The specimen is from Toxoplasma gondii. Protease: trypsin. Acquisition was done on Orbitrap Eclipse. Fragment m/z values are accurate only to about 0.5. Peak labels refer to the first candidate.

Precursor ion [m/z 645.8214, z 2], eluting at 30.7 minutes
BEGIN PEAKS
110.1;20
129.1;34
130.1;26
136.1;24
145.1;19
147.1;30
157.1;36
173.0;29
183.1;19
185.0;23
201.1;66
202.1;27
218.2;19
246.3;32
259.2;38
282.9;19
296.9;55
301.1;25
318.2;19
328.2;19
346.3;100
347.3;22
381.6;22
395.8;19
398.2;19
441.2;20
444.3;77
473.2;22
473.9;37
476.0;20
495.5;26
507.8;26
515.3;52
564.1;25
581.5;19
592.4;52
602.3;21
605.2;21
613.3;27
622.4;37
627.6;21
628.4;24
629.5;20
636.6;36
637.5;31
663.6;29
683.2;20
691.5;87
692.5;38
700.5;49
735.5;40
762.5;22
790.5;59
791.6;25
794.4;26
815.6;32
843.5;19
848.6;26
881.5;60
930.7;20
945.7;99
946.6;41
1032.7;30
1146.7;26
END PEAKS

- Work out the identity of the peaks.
  129.1: y1-H2O | 145.1: b2 | 147.1: y1 | 246.3: y2 | 259.2: b3 | 318.2: a4 | 328.2: b4-H2O | 346.3: b4 | 622.4: y5 | 636.6: precursor-H2O^2+ | 735.5: y6 | 848.6: y7 | 945.7: y8 | 946.6: y8 isotope | 1032.7: y9 | 1146.7: y10

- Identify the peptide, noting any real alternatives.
  #1 SGNSPLLNM(ox)DVK 99%

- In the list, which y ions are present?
  y1, y2, y5, y6, y7, y8, y9 and y10.

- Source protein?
  Amino acid transporter 6-1 (ApiAT6-1, A0A125YQS6), residues 512 to 523.

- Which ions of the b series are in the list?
  b2, b3 and b4.